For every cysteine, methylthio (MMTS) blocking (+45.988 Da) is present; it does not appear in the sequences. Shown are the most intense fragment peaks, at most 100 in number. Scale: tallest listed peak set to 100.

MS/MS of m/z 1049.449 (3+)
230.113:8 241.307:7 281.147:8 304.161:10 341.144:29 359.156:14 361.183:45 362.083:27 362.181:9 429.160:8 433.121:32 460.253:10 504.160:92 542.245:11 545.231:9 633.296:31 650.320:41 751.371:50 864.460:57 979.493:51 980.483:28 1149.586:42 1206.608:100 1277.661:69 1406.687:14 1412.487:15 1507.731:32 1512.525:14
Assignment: DPCAAPNEGFCSAGVQTEAGVADLTW[Trp->Kynurenin]VGER
Estimated confidence: 0.90
Mods: oxidation to kynurenine on W26
Molecular formula: C130H200N36O47S4
Theoretical neutral mass: 3145.3249 Da
Intensity explained: 90%
Protein match: Methylosome protein WDR77 (WDR77, Q9BQA1)
Species: Homo sapiens
Measured neutral mass: 3145.325 Da
Peak identities: 304.161: y2, 361.183: y3, 460.253: y4, 650.320: y5, 751.371: y6, 864.460: y7, 979.493: y8, 1149.586: y10, 1206.608: y11, 1277.661: y12, 1406.687: y13, 1507.731: y14, 362.083: b3, 433.121: b4, 504.160: b5, 1412.487: b14, 633.296: y5-NH3, 230.113: int(QT), 341.144: int(PNE), 359.156: int(QTE), 545.231: int(PNEGF)

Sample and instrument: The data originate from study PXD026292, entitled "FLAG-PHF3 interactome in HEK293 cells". Sample species: Homo sapiens. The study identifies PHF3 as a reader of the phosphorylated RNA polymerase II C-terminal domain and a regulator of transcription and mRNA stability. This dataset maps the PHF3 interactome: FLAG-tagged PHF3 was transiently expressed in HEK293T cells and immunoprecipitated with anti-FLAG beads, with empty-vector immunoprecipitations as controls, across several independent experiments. The protein sample was treated with trypsin for digestion. The measurements used Q Exactive as the mass spectrometer and HCD for fragmentation.